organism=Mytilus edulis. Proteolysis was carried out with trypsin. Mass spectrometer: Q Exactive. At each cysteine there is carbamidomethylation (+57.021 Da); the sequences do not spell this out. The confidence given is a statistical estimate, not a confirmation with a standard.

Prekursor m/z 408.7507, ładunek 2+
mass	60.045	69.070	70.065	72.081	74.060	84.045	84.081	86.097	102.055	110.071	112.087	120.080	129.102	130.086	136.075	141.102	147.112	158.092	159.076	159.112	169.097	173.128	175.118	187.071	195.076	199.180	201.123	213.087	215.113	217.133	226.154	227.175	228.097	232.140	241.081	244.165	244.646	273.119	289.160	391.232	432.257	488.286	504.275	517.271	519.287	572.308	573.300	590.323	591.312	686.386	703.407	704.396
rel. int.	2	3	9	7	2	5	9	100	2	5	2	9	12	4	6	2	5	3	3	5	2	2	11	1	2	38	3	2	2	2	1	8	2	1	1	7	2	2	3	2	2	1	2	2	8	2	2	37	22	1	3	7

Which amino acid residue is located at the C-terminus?
Arginine (R)

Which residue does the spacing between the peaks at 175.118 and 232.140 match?
The gap equals 57.022 and corresponds to glycine (G), which has a residue mass of 57.021.

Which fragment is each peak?
60.045 immonium S, 86.097 immonium L/I, 112.087 immonium R-NH3, 158.092 y1-NH3, 159.076 internal-AS, 173.128 internal-SI-CO, 175.118 y1, 199.180 a2, 201.123 internal-SI, 215.113 y2-NH3, 227.175 b2, 232.140 y2, 432.257 y4, 519.287 y5, 572.308 y6-H2O, 573.300 y6-NH3, 590.323 y6, 686.386 y7-NH3, 703.407 y7

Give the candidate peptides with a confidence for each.
LIASSIGR
Match confidence: 99%